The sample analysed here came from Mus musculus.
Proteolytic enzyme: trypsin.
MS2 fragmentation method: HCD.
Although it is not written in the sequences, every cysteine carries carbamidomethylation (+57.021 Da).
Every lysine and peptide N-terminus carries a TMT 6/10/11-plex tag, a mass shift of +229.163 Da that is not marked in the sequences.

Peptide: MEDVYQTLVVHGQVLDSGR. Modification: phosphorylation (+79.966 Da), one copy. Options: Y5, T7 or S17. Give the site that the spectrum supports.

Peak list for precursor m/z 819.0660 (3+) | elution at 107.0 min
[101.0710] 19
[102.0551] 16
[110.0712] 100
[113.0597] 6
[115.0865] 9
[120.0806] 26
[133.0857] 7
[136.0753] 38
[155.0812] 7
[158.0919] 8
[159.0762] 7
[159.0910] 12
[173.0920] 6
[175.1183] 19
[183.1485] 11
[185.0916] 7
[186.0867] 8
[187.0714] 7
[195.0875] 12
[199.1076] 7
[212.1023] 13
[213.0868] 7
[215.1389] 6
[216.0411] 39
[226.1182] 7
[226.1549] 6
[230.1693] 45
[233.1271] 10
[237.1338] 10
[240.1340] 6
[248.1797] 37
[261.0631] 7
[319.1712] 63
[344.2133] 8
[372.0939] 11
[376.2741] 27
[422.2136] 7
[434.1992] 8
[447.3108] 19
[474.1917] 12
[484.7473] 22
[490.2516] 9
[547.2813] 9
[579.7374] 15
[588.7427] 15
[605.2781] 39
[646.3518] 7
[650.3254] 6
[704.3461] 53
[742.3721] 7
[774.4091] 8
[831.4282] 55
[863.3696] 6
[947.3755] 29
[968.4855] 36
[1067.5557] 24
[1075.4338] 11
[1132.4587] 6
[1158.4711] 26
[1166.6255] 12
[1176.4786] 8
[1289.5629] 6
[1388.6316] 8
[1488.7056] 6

Y5, not T7, is consistent with b5 at 947.3755 and b6 at 1075.4338. ion(s): y3 at 319.1712, y8 at 831.4282 and y9 at 968.4855 | fits: Y5 | does not fit: S17. The site of modification is Y5; the peptide is MEDVY[Phospho]QTLVVHGQVLDSGR.

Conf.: 0.99
Peak assignments: 101.0710 is imm Q; 102.0551 is imm E; 110.0712 is imm H; 136.0753 is imm Y; 158.0919 is y1-NH3; 175.1183 is y1; 186.0867 is int GQ; 195.0875 is int HG; 215.1389 is int TL; 216.0411 is imm Y(ph); 230.1693 is whole tag; 237.1338 is int VH; 319.1712 is y3; 372.0939 is int Y[Phospho]Q; 422.2136 is int VHGQ; 434.1992 is y4; 484.7473 is y9(2+); 490.2516 is b2; 547.2813 is y5; 605.2781 is b3; 646.3518 is y6; 704.3461 is b4; 774.4091 is y7; 831.4282 is y8; 947.3755 is b5; 968.4855 is y9; 1067.5557 is y10; 1075.4338 is b6; 1158.4711 is b7-H2O; 1166.6255 is y11; 1176.4786 is b7; 1289.5629 is b8; 1388.6316 is b9